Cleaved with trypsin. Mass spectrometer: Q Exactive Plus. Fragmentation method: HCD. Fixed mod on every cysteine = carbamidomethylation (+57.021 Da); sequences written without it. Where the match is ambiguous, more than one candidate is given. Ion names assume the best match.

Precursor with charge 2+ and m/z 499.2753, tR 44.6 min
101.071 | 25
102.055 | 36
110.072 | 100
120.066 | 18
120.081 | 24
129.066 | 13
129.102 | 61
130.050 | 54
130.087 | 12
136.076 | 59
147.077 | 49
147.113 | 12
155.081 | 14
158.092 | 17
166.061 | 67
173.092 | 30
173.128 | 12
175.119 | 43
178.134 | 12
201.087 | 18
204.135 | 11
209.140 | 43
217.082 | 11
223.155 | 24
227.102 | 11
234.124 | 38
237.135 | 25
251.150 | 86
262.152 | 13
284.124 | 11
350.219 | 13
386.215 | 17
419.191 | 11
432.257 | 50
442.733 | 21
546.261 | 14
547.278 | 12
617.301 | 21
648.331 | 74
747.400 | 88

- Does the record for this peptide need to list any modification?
  No.

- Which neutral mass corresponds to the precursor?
  996.536 Da, obtained as 2 × (m/z − 1.00728).

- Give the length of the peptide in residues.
  It contains 9 residues.

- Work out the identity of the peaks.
  y1 175.12; y4 432.26; y6 648.33; y7 747.40; y8 2+ 442.73; b2 251.15; b3 350.22; y1-NH3 158.09; a2 223.16; int HV-CO 209.14; int TD 217.08; int HV 237.14; immonium H 110.07

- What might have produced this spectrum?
  IHVTDLSGR
Confidence: secure

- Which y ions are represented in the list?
  y1, y4, y6, y7 and y8.

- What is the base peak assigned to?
  m/z 110.072 represents immonium H, namely the immonium ion of histidine.